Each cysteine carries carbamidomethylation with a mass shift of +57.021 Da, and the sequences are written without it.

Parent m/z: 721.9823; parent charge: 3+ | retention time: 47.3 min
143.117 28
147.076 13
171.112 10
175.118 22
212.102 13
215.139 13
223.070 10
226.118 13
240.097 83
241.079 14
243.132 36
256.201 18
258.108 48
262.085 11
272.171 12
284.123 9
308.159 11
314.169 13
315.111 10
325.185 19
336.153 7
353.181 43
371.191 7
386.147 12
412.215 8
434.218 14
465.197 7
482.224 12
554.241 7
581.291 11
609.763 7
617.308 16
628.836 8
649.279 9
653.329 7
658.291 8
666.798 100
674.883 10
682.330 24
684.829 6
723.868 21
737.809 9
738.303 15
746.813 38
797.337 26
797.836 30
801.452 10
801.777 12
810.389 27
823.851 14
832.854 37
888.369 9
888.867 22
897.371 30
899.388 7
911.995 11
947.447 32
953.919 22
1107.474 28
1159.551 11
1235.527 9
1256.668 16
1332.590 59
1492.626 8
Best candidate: EQLEATCPQCHQTFCVR, 99%
Modified residues: only the fixed ones
Molecular formula: C88H138N28O30S3
Theoretical neutral mass: 2162.9296 Da
Precursor mass error: -2.1 ppm
Explained intensity: 73%
Bond coverage: 13 of 16
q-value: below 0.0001
Source protein: E3 ubiquitin-protein ligase RNF31 (RNF31, Q96EP0)
Measured neutral mass: 2162.925 Da
Order not shown by the fragments: E1-Q2, T13-F14, C15-V16
Peak identities:
175.118  y1
434.218  y3
682.330  y5
810.389  y6
947.447  y7
1107.474  y8
554.241  y8^2+
1235.527  y9
1332.590  y10
666.798  y10^2+
1492.626  y11
746.813  y11^2+
797.337  y12^2+
832.854  y13^2+
897.371  y14^2+
953.919  y15^2+
258.108  b2
371.191  b3
609.763  y9-17^2+
658.291  y10-17^2+
737.809  y11-18^2+
738.303  y11-17^2+
823.851  y13-18^2+
888.369  y14-18^2+
888.867  y14-17^2+
240.097  b2-18
241.079  b2-17
353.181  b3-18
482.224  b4-18
215.139  internal-LE-28
226.118  internal-PQ
243.132  internal-LE
262.085  internal-TC
314.169  internal-LEA
386.147  internal-CPQ
797.836  y12^2+ 13C

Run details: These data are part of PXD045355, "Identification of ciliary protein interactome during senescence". Taxonomy: Homo sapiens. Recorded for this sample: strain: RPTEC/TERT1; material: renal proximal tubular epithelial cells; genotype: APEX2 only; extract: streptavidin enrichment of biotinylated proteins. Peptides were generated by digestion with trypsin. Spectra from Q Exactive.